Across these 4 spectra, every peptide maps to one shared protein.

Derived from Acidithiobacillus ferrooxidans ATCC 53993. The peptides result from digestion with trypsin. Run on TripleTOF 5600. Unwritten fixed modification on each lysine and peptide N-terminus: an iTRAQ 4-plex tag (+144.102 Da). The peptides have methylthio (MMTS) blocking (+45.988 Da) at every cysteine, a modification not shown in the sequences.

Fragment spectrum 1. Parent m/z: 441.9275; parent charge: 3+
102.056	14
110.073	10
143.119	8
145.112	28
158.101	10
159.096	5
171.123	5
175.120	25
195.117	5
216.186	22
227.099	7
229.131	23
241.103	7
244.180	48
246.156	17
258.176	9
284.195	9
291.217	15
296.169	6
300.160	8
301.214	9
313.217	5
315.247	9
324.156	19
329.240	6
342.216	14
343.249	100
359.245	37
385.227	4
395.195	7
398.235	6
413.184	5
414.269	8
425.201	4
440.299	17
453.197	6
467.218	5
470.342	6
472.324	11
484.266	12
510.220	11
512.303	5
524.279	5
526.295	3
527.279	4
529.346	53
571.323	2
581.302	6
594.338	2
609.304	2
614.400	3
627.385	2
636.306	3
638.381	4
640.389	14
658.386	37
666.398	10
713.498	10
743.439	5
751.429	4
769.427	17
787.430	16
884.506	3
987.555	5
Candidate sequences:
1. VVPPEEGILAR (99%)
Matched peaks: 175.120 -> y1; 246.156 -> y2; 359.245 -> y3; 472.324 -> y4; 529.346 -> y5; 658.386 -> y6; 787.430 -> y7; 244.180 -> b1; 343.249 -> b2; 440.299 -> b3; 666.398 -> b5; 229.131 -> y2-NH3; 342.216 -> y3-NH3; 640.389 -> y6-H2O; 769.427 -> y7-H2O; 216.186 -> a1; 315.247 -> a2; 284.195 -> int. GIL; 324.156 -> int. PPE; 453.197 -> int. PPEE; 510.220 -> int. PPEEG; 102.056 -> imm E

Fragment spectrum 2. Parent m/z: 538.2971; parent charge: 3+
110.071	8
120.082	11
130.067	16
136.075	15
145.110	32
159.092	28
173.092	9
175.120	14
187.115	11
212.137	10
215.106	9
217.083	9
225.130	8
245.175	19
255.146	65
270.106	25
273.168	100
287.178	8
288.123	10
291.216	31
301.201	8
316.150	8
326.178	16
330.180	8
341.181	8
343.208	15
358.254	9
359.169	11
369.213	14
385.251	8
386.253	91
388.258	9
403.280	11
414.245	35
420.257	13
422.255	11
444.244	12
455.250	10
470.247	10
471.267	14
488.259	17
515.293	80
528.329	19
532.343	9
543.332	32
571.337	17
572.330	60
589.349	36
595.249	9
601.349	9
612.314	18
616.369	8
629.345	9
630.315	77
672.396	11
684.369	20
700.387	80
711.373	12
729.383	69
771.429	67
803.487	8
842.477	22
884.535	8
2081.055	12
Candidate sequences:
1. QIWQAIVDTAAPR (99%)
Matched peaks: 175.120 -> y1; 343.208 -> y3; 414.245 -> y4; 515.293 -> y5; 630.315 -> y6; 729.383 -> y7; 842.477 -> y8; 273.168 -> b1; 386.253 -> b2; 572.330 -> b3; 700.387 -> b4; 771.429 -> b5; 255.146 -> y2-NH3; 326.178 -> y3-NH3; 612.314 -> y6-H2O; 711.373 -> y7-H2O; 245.175 -> a1; 358.254 -> a2; 672.396 -> a4; 173.092 -> int. TA; 217.083 -> int. DT; 316.150 -> int. VDT; 341.181 -> int. TAAP; 159.092 -> imm W; 145.110 -> whole tag

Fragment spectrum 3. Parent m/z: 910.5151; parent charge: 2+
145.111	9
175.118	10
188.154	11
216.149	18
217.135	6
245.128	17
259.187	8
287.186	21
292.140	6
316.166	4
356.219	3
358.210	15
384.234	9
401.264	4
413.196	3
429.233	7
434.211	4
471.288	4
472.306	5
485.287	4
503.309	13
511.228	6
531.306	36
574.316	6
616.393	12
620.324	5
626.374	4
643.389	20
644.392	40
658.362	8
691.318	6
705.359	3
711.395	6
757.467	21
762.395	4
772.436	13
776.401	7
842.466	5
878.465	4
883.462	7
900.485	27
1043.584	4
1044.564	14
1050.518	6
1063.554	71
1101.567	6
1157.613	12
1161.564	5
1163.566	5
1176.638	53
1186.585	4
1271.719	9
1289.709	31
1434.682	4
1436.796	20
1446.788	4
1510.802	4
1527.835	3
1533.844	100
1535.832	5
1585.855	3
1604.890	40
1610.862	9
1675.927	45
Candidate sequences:
1. AAPFLIYQEGNVVVR (99%)
Matched peaks: 175.118 -> y1; 643.389 -> y6; 772.436 -> y7; 900.485 -> y8; 1063.554 -> y9; 1176.638 -> y10; 1289.709 -> y11; 1436.796 -> y12; 1533.844 -> y13; 1604.890 -> y14; 216.149 -> b1; 287.186 -> b2; 384.234 -> b3; 531.306 -> b4; 644.392 -> b5; 757.467 -> b6; 883.462 -> y8-NH3; 1271.719 -> y11-H2O; 626.374 -> b5-H2O; 188.154 -> a1; 259.187 -> a2; 503.309 -> a4; 616.393 -> a5; 217.135 -> int. PF-CO; 245.128 -> int. PF; 316.166 -> int. APF; 358.210 -> int. PFL; 145.111 -> whole tag

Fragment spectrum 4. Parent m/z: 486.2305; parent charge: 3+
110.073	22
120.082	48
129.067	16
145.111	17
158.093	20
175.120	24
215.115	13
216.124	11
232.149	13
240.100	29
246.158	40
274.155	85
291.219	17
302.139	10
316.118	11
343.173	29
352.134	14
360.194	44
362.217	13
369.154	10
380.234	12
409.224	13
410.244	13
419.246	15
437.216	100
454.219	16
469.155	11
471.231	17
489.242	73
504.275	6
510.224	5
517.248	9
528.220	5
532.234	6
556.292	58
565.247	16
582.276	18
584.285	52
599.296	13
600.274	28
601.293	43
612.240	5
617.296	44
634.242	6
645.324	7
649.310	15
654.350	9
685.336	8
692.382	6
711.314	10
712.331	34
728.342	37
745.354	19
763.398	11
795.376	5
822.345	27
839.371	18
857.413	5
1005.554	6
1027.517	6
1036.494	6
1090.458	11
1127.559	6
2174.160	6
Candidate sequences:
1. EYFQQQEQGR (99%)
Matched peaks: 175.120 -> y1; 360.194 -> y3; 489.242 -> y4; 617.296 -> y5; 745.354 -> y6; 274.155 -> b1; 437.216 -> b2; 584.285 -> b3; 712.331 -> b4; 158.093 -> y1-NH3; 215.115 -> y2-NH3; 343.173 -> y3-NH3; 471.231 -> y4-H2O; 599.296 -> y5-H2O; 600.274 -> y5-NH3; 728.342 -> y6-NH3; 246.158 -> a1; 409.224 -> a2; 556.292 -> a3; 120.082 -> imm F; 145.111 -> whole tag

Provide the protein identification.
Ribonuclease E (rne, A0A2W1JZW1).

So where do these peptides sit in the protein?
EYFQQQEQGR (76-85), QIWQAIVDTAAPR (187-199), AAPFLIYQEGNVVVR (200-214), VVPPEEGILAR (551-561).

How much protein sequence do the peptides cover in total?
49 of 782 residues covered (6%).